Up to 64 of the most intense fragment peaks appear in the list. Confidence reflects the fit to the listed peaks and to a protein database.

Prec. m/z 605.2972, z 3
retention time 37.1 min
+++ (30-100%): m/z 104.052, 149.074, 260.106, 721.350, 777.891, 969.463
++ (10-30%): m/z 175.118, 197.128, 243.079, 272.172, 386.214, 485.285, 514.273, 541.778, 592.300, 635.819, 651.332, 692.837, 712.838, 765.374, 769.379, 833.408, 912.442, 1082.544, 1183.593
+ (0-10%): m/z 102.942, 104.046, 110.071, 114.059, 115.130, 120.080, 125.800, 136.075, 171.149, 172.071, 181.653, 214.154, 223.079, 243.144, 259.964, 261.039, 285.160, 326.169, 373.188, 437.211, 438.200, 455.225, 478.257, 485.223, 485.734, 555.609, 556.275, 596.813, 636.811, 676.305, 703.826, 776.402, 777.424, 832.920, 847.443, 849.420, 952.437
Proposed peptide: MQIGNSTLGFNHQNPR (99%)
Formula: C76H120N26O24S; Explained intensity: 74%; Neutral mass: 1812.870 Da; Stretches of unproven order: M1-Q2
Explained peaks: 260.11: b2, 969.46: y8, 721.35: y13^2+, 777.89: y14^2+, 104.05: immonium M, 765.37: y6, 243.08: b2-NH3, 1082.54: y9, 712.84: y13-NH3^2+, 635.82: y11^2+, 651.33: y5, 272.17: y2, 514.27: y4, 592.30: y10^2+, 386.21: y3, 912.44: y7, 541.78: y9^2+, 1183.59: y10, 769.38: y14-NH3^2+, 833.41: y15-NH3^2+, 692.84: y12^2+, 175.12: y1, 952.44: y8-NH3, 832.92: y15-H2O^2+, 326.17: y5^2+, 373.19: b3, 120.08: immonium F, 172.07: int. GN, 110.07: immonium H

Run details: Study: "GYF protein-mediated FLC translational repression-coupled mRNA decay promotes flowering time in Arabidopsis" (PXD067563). Organism(s): Arabidopsis thaliana. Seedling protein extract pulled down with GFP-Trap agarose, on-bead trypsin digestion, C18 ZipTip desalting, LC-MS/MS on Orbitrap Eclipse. Recorded for this sample: material: seedlings; time: 1 week old; genotype: gyf-1 complemented with pGYF1-GYF1-GFP; treatment: GFP-Trap pull-down; extract: GFP-Trap immunoprecipitate, on-bead digest. Protein cleavage by trypsin. Instrument: Orbitrap Eclipse (fragmentation by HCD).